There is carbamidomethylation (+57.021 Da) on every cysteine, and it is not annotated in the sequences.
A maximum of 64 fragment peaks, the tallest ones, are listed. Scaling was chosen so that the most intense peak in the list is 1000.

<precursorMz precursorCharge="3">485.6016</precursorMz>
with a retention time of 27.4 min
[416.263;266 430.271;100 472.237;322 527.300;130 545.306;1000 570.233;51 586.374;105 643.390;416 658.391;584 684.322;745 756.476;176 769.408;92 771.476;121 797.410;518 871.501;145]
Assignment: KVEDPDLLEQIR
Assignment confidence: 0.90
Modified residues: none
Elemental formula: C63H107N17O22
Calculated mass: 1453.7777 Da
Mass error: +3.6 ppm
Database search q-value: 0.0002
Precursor neutral mass: 1453.783 Da
Order not shown by the fragments: K1-D4, P5-D6, Q10-R12
Labelled peaks:
[416.263;266[y3] 430.271;100[?] 472.237;322[b4] 527.300;130[y4-H2O] 545.306;1000[y4] 570.233;51[?] 586.374;105[?] 643.390;416[?] 658.391;584[y5] 684.322;745[b6] 756.476;176[?] 769.408;92[a7] 771.476;121[y6] 797.410;518[b7] 871.501;145[?]]

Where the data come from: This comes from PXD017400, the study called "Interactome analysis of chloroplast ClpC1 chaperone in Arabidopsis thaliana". Biological source: Arabidopsis thaliana. Sample details: material: rosette leaf, StrepTactin affinity eluate. The digesting enzyme was trypsin. Spectra were acquired on Q Exactive.